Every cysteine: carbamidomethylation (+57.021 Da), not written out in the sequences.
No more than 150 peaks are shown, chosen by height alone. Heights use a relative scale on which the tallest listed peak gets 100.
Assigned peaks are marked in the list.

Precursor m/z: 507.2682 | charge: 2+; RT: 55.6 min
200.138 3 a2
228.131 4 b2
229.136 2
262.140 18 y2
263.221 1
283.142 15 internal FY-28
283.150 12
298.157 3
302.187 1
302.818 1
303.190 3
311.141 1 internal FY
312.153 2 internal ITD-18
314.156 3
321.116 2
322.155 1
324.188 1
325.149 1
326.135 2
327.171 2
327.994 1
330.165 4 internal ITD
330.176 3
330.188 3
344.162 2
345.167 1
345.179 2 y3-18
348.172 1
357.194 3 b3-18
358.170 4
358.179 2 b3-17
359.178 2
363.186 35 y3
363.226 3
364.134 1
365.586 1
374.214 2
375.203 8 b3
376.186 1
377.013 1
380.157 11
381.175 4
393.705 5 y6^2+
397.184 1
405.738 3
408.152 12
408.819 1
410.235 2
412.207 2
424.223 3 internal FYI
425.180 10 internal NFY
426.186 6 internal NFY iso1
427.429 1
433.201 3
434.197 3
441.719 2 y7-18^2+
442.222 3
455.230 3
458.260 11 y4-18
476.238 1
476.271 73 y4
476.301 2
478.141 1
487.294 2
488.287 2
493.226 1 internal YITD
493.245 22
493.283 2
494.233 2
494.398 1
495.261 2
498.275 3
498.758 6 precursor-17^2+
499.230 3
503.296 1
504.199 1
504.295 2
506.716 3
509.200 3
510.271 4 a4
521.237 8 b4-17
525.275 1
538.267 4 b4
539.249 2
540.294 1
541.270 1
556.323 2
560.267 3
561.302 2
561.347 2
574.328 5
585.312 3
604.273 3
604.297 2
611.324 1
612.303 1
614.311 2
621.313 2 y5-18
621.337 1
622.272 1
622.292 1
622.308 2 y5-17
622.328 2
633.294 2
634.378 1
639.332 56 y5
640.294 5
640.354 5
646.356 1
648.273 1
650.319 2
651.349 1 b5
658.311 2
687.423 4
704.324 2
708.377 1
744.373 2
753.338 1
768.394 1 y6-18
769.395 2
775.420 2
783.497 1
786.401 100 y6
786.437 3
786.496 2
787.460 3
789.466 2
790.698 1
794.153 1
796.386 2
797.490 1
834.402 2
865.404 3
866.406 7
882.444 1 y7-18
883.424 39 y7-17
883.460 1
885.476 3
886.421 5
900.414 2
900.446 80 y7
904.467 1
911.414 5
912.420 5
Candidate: LNFYITDK [very high]
Modified residues: none
Theoretical neutral mass: 1012.5229 Da
Explained intensity: 64%
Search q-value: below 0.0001
Protein match: Lipid/polyisoprenoid-binding YceI-like domain-containing protein (SAMN05444388_101125, A0A1M5FVG6)
Observed mass: 1012.522 Da
Order taken from the database: D7-K8

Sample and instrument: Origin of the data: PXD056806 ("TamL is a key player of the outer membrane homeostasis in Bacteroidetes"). The sample analysed here came from Flavobacterium johnsoniae. Experimental condition: medium: CYE medium. Proteins were cut into peptides with trypsin. These spectra were measured on timsTOF Pro.